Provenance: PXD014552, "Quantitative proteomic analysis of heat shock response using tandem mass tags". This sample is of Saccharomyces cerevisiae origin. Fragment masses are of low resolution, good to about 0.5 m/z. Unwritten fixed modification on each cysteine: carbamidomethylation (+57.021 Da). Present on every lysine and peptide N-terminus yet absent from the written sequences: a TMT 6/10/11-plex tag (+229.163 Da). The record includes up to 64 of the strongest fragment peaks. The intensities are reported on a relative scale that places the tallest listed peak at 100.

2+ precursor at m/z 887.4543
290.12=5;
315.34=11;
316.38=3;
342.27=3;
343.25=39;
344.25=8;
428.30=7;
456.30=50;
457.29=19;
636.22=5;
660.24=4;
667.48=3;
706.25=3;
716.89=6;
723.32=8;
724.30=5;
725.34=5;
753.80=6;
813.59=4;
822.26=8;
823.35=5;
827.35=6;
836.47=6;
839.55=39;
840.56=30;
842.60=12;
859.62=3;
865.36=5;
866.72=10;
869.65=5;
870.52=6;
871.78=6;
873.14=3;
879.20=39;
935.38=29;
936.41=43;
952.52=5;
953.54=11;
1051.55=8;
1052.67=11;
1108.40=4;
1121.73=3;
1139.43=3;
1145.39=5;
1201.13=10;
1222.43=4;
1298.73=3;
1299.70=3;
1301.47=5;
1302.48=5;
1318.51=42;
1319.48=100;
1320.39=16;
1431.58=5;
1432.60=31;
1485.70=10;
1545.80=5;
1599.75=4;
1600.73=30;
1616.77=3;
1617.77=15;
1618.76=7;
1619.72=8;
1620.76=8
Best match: LLPNGDIVSCGEDR (confidence 0.99)
Molecular formula: C71[13C]4H125N20[15N]O26S
Precursor error: +0.6 ppm
Share of listed intensity explained: 38%
Source protein: Protein DOA1 (DOA1, P36037)
Organism: Saccharomyces cerevisiae
Observed mass: 1772.894 Da
Order taken from the database: P3-N4, G5-D6, G11-E12
Peak identities: 290.12 (y2), 636.22 (y5), 723.32 (y6), 822.26 (y7), 935.38 (y8), 1318.51 (y12), 1431.58 (y13), 343.25 (b1), 456.30 (b2), 667.48 (b4), 839.55 (b6), 952.52 (b7), 1051.55 (b8), 1298.73 (b10), 1599.75 (b13), 706.25 (y6-NH3), 1301.47 (y12-NH3), 1121.73 (b9-NH3), 315.34 (a1), 428.30 (a2), 457.29 (b2 M+1), 1302.48 (y12-NH3 M+1)